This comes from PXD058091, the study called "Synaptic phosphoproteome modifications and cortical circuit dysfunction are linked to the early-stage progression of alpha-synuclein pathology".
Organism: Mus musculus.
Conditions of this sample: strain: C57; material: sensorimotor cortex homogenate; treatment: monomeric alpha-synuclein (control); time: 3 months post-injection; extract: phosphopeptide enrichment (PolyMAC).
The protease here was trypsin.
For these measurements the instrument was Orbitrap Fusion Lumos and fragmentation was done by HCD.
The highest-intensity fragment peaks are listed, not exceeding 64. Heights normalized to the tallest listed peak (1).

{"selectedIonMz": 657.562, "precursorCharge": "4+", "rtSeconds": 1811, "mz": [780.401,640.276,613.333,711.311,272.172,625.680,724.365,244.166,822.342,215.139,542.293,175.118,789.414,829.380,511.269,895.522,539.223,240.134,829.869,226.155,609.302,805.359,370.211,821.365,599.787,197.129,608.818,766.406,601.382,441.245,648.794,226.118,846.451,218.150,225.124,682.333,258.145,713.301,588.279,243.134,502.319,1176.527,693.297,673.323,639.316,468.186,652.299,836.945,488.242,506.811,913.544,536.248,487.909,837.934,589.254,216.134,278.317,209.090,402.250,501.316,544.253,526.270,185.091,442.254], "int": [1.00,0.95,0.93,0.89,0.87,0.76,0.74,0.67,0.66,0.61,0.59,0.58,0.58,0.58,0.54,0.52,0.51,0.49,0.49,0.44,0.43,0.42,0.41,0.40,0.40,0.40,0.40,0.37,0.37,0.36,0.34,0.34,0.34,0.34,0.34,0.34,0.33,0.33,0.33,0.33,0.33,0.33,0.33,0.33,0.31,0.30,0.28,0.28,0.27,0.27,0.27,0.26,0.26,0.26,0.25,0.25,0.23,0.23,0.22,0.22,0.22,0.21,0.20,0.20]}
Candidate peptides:
  ELEKPM[Oxidation]QSKPQS[Phospho]PVIQATAGS[Phospho]PK, 80%
  ELEKPM[Oxidation]QS[Phospho]KPQSPVIQATAGS[Phospho]PK, 10%
These differ only in where the modification sits.
Organism: Mus musculus
Precursor neutral mass: 2626.219 Da
Ions assigned (best match): 197.13 int. PV | 215.14 a2 | 216.13 int. SK | 225.12 b2-H2O | 226.12 int. PQ | 226.16 y2-H2O | 240.13 int. EK-H2O | 243.13 b2 | 244.17 y2 | 258.15 int. EK | 370.21 y4-H3PO4 | 441.25 y5-H3PO4 | 468.19 y4 | 526.27 y10 2+ | 539.22 y5 | 542.29 y6-H3PO4 | 588.28 int. PM[Oxidation]QSK | 609.30 y12-H3PO4 2+ | 613.33 y7-H3PO4 | 640.28 y6 | 673.32 y13-H3PO4 2+ | 693.30 y7-H2O | 711.31 y7 | 713.30 y13-H2O 2+ | 789.41 b14-H3PO4 2+ | 821.37 y8-H2O | 822.34 y8-NH3 | 829.38 b14-H2O 2+ | 829.87 b14-NH3 2+